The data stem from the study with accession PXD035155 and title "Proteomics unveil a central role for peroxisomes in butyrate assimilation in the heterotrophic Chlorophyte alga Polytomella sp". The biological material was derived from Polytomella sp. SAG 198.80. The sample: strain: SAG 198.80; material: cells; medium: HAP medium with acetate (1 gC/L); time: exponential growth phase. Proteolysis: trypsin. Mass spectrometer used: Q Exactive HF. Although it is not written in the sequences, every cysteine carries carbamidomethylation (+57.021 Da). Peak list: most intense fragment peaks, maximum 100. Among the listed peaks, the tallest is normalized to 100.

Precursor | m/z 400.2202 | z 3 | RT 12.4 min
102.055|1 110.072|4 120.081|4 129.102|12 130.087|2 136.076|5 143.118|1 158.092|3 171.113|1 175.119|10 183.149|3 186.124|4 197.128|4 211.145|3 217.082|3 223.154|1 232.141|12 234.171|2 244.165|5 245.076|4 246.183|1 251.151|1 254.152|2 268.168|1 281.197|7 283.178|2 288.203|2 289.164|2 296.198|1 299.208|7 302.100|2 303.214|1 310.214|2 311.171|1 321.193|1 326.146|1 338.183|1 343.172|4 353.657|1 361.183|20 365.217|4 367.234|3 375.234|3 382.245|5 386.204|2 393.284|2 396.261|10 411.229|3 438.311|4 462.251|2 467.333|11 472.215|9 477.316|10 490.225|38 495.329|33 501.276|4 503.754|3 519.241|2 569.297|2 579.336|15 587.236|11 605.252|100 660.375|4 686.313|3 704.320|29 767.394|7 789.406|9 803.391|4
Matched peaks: {"y_1": 175.12, "y_2": 232.14, "y_3": 361.18, "y_4": 490.23, "y_5": 605.25, "y_6": 704.32, "y_7": 803.39, "b_2": 186.12, "b_3": 299.21, "b_4": 396.26, "b_5": 495.33, "y_1-NH3": 158.09, "y_3-H2O": 343.17, "y_4-H2O": 472.22, "y_6-H2O": 686.31, "b_3-H2O": 281.20, "b_5-H2O": 477.32, "b_8-NH3++": 411.23, "a_5": 467.33, "internal LP-CO": 183.15, "internal PV": 197.13, "internal LP": 211.15, "internal DE-CO": 217.08, "internal DE": 245.08, "internal PVV": 296.20, "internal LPV": 310.21, "internal KLPV": 438.31, "Imm-E": 102.06}
Best candidate: GKLPVVDEEGR
P(correct): 0.99
Close rivals: none
Modified residues: none
Elemental formula: C51H87N15O18
Mass error: +2.8 ppm
Explained intensity: 72%
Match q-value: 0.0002
From protein: Inosine-5'-monophosphate dehydrogenase (PPAR00522_LOCUS1861, A0A7S0UKQ8)
Residues: 196-206
Neutral mass: 1197.639 Da
Order not fixed by the main ion series: G1-K2